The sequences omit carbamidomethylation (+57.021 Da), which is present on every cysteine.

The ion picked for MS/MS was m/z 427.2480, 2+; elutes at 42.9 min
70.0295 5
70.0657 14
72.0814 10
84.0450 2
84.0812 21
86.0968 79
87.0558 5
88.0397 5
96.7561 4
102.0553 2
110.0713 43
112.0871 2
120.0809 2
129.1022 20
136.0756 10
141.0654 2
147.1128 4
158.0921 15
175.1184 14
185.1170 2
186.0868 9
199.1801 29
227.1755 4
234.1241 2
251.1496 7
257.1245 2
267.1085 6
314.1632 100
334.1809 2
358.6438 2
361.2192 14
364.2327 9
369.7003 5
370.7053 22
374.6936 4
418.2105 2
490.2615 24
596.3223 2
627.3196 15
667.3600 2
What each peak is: 175.1184 y1; 361.2192 y3; 490.2615 y4; 627.3196 y5; 314.1632 y5(2+); 370.7053 y6(2+); 227.1755 b2; 364.2327 b3; 158.0921 y1-NH3; 199.1801 a2; 251.1496 internal-LH; 267.1085 internal-HE; 72.0814 imm V; 84.0450 imm E-H2O; 86.0968 imm L/I; 102.0553 imm E; 110.0713 imm H; 112.0871 imm R-NH3
Proposed sequence: ILHEVSR, 0.70 / LIHEVSR, 0.30
The I/L forms fit the peaks equally well.

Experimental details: Source species: Trichoplax sp. H2. Sample details: material: whole animals. The proteins were cleaved with trypsin. The measurements used Q Exactive as the mass spectrometer and HCD for fragmentation.